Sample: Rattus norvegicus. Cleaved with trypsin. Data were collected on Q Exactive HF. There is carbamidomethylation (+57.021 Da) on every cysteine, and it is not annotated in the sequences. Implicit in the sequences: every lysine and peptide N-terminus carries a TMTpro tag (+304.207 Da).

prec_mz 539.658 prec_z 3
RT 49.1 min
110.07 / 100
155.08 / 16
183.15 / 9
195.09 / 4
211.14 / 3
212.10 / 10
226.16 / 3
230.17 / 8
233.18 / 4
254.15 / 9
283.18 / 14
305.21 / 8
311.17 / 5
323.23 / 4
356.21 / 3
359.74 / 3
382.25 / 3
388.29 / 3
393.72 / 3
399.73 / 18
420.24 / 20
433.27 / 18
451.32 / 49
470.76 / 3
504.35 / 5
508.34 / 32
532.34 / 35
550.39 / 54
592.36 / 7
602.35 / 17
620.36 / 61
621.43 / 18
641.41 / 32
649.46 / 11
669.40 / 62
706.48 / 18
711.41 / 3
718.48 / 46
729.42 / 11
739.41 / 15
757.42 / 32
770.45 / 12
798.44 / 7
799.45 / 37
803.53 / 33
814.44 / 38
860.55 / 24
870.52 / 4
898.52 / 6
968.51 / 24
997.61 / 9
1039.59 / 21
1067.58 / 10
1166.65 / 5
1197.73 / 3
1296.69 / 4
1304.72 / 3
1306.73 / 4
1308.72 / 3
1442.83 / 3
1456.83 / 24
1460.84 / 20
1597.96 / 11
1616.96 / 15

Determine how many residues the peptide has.
Residue count: 10.

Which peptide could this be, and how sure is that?
* DLSHGPGVVK: firm, 99%

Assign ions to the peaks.
451.32 -> y1+ | 550.39 -> y2+ | 649.46 -> y3+ | 706.48 -> y4+ | 803.53 -> y5+ | 860.55 -> y6+ | 997.61 -> y7+ | 1197.73 -> y9+ | 420.24 -> b1+ | 620.36 -> b3+ | 757.42 -> b4+ | 814.44 -> b5+ | 968.51 -> b7+ | 1067.58 -> b8+ | 1166.65 -> b9+ | 602.35 -> b3-H2O+ | 739.41 -> b4-H2O+ | 592.36 -> a3+ | 729.42 -> a4+ | 1039.59 -> a8+ | 1616.96 -> prec+ | 155.08 -> int. GP | 195.09 -> int. HG | 212.10 -> int. GPG | 254.15 -> int. PGV | 311.17 -> int. GPGV | 110.07 -> imm. H | 305.21 -> intact tag

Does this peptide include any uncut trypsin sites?
No missed cleavages.

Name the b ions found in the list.
b1, b3, b4, b5, b7, b8 and b9.